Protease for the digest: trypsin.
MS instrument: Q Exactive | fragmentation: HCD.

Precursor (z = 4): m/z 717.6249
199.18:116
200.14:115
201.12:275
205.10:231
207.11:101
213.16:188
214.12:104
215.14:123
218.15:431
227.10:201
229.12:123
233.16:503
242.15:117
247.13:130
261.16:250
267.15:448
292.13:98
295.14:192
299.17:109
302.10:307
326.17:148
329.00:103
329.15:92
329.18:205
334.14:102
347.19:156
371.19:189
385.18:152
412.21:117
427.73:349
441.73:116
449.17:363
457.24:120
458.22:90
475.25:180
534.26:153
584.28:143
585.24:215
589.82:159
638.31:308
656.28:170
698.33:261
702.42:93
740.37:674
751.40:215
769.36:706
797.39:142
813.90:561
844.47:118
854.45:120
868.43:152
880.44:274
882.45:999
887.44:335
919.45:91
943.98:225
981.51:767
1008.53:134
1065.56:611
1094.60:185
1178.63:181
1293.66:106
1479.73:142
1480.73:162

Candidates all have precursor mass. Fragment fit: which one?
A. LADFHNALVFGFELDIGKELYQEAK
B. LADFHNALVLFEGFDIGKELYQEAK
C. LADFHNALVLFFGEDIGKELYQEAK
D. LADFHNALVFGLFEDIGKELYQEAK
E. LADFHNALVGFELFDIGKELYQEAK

Candidate C: LADFHNALVLFFGEDIGKELYQEAK.

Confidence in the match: 99%
Marked peaks: 200.14: y2-H2O, 201.12: y2-NH3, 205.10: int FG, 213.16: int LV, 218.15: y2, 229.12: int DI, 233.16: int LF-CO, 261.16: int LF, 267.15: int FF-CO, 292.13: int YQ, 295.14: int FF, 299.17: int NAL, 302.10: int GED, 329.15: int QEA, 329.18: y3-H2O, 334.14: int ADF, 347.19: y3, 385.18: b7++, 441.73: b8++, 449.17: int FGED, 457.24: y4-H2O, 458.22: y4-NH3, 475.25: y4, 534.26: int ELYQ, 584.28: b5, 589.82: y10++, 638.31: y5, 698.33: b6, 740.37: y13++, 751.40: y6, 769.36: b7, 813.90: y14++, 854.45: a8, 880.44: y7, 882.45: b8, 887.44: y15++, 943.98: y16++, 981.51: b9, 1008.53: y8, 1065.56: y9, 1094.60: b10, 1178.63: y10, 1293.66: y11, 1479.73: y13, 1480.73: y13 isotope